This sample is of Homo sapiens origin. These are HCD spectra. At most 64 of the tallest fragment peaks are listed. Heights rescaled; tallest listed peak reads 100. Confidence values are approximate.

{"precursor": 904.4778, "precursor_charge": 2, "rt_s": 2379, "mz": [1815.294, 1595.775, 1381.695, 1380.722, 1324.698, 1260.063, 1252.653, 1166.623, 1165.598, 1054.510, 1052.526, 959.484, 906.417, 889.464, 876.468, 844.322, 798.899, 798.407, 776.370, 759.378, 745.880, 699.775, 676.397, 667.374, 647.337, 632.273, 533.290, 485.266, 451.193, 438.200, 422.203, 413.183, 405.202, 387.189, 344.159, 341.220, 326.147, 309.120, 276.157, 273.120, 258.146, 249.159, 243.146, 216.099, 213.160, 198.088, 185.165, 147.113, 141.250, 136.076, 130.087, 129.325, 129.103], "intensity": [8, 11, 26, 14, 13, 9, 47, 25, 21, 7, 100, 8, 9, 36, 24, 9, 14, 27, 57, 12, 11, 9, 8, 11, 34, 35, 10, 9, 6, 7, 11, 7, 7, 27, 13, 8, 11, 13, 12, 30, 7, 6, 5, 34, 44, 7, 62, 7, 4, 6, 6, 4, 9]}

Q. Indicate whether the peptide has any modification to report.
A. None to report.

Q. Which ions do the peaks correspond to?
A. 147.113 [y1+ +K], 276.157 [y2+ +E], 405.202 [y3+ +E], 533.290 [y4+ +K], 647.337 [y5+ +N], 776.370 [y6+ +E], 889.464 [y7+ +I], 1052.526 [y8+ +Y], 1165.598 [y9+ +I], 1252.653 [y10+ +S], 1380.722 [y12+ +GA], 1595.775 [y14+ +SQ], 798.407 [y14++], 213.160 [b2+ +LV], 485.266 [b5+ +SQG], 129.103 [y1-H2O+], 130.087 [y1-NH3+], 258.146 [y2-H2O+], 387.189 [y3-H2O+], 745.880 [y13-H2O++], 185.165 [a2+], 198.088 [int(SQ-H2O)], 216.099 [int(SQ)], 243.146 [int(NK)], 273.120 [int(SQG)], 344.159 [int(SQGA)], 136.076 [Imm-Y]

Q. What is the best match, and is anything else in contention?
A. LVSQGASIYIENKEEK - 0.99